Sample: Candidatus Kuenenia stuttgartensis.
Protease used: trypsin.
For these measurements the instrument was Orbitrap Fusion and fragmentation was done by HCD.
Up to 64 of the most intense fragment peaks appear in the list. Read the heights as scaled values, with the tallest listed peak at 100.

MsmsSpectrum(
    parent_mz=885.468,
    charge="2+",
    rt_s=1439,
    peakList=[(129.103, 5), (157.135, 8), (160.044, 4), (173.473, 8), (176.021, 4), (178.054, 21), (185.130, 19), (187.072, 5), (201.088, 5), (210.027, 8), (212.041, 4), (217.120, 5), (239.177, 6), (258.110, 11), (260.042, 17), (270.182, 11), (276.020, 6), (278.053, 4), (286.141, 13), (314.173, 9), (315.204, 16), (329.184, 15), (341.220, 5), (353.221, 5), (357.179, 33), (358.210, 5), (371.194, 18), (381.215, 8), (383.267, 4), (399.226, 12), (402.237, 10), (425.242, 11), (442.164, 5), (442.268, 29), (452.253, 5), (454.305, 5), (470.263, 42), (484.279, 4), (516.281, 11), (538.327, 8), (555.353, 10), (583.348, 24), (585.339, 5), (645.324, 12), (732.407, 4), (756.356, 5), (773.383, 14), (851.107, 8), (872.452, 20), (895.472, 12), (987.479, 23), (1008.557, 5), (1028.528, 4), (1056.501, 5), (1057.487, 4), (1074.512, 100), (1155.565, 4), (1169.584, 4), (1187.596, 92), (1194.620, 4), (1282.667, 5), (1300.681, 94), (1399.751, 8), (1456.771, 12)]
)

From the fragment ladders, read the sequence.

The precursor is at m/z 885.468, its charge is 2+, and its neutral mass is 1768.921 Da.

Series: y; read from: C-terminus; start: water plus a proton (19.018):
y? 315.204: +296.186 = an unread stretch
y? 402.237: +87.033 = S
y? 516.281: +114.044 = N
y? 645.324: +129.043 = E
y? 773.383: +128.059 = Q
y? 872.452: +99.069 = V
y? 987.479: +115.027 = D
y? 1074.512: +87.033 = S
y? 1187.596: +113.084 = L/I
y? 1300.681: +113.085 = L/I
y? 1399.751: +99.070 = V
y? 1456.771: +57.020 = G
How far from the last y ion to MH+? 313.16 = an unread stretch

The b series is read from the N-terminus and starts from a proton (1.007):
b2 185.130: +184.123 = a mass that would fit A + L/I
b3 314.173: +129.043 = E
b4 371.194: +57.021 = G
b5 470.263: +99.069 = V
b6 583.348: +113.085 = L/I

The steps fix <gap 184.123>EGVLLSDVQENS<gap 296.186>, where a mass stands for residues that they leave open. L is written for L/I.

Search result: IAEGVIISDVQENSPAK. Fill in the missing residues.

The gap of 184.123 is IA, calculated 184.121.
The gap of 296.186 is PAK, calculated 296.185.
Calculated mass 1768.921 Da; observed 1768.921 Da.

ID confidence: 99%
What each peak is: y1-H2O at 129.10, a2 at 157.14, b2 at 185.13, int EG at 187.07, int AE at 201.09, int QE at 258.11, int GVI at 270.18, int EGV at 286.14, b3 at 314.17, y3 at 315.20, int VQE at 357.18, b4 at 371.19, int GVII at 383.27, int EGVI at 399.23, y4 at 402.24, a5 at 442.27, b5-H2O at 452.25, b5 at 470.26, y5 at 516.28, a6 at 555.35, b6 at 583.35, y6 at 645.32, y7-NH3 at 756.36, y7 at 773.38, y8 at 872.45, y9 at 987.48, y10-H2O at 1056.50, y10-NH3 at 1057.49, y10 at 1074.51, y11-H2O at 1169.58, y11 at 1187.60, y12-H2O at 1282.67, y12 at 1300.68, y13 at 1399.75, y14 at 1456.77